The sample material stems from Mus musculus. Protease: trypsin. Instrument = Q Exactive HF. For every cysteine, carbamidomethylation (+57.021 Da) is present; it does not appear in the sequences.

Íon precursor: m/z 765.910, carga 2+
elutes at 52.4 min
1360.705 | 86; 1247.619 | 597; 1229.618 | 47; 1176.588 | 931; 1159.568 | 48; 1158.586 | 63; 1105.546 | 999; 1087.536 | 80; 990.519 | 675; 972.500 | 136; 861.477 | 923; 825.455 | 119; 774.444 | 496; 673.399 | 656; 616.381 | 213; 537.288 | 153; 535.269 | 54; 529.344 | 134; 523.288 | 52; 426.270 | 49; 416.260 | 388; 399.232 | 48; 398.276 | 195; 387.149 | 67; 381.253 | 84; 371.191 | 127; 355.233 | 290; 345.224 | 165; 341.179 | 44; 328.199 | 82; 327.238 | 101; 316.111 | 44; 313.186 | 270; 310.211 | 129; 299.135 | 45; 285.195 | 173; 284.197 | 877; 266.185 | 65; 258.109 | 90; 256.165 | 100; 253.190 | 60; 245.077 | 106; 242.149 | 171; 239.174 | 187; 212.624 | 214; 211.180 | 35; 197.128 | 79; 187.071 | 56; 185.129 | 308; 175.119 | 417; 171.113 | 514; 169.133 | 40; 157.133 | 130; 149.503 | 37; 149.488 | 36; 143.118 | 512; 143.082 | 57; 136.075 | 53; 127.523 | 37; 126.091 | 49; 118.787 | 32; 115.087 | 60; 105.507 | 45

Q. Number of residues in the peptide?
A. 15 residues.

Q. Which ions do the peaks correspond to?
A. 115.09 (int. AA-CO); 126.09 (imm. K(ac)-NH3); 143.08 (int. AA); 143.12 (a2); 157.13 (int. LA-CO); 171.11 (b2); 175.12 (y1); 185.13 (int. LA); 187.07 (int. AD); 242.15 (int. AK[Acetyl]); 245.08 (int. DE); 256.17 (int. LAA); 258.11 (int. AAD); 266.19 (b3-H2O); 284.20 (b3); 316.11 (int. ADE); 327.24 (a4); 328.20 (y2-NH3); 345.22 (y2); 355.23 (b4); 371.19 (int. LAAD); 387.15 (int. AADE); 398.28 (a5); 399.23 (y3-NH3); 416.26 (y3); 426.27 (b5); 523.29 (b6-H2O); 529.34 (y4); 616.38 (y5); 673.40 (y6); 774.44 (y7); 861.48 (y8); 972.50 (y9-H2O); 990.52 (y9); 1087.54 (y10-H2O); 1105.55 (y10); 1176.59 (y11); 1229.62 (y12-H2O); 1247.62 (y12); 1360.71 (y13)

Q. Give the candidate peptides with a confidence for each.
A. GILAADESTGSIAK[Acetyl]R (firm)

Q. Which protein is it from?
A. Fructose-bisphosphate aldolase A (Aldoa, P05064), residues 29 to 43 (other genes whose proteins hold it: 1).

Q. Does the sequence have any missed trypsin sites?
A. The peptide contains none.

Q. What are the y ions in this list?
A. y1, y2, y3, y4, y5, y6, y7, y8, y9, y10, y11, y12 and y13.

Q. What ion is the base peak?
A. The signal at m/z 1105.546 corresponds to y10, namely the last 10 residues (DESTGSIAKR), charge 1+.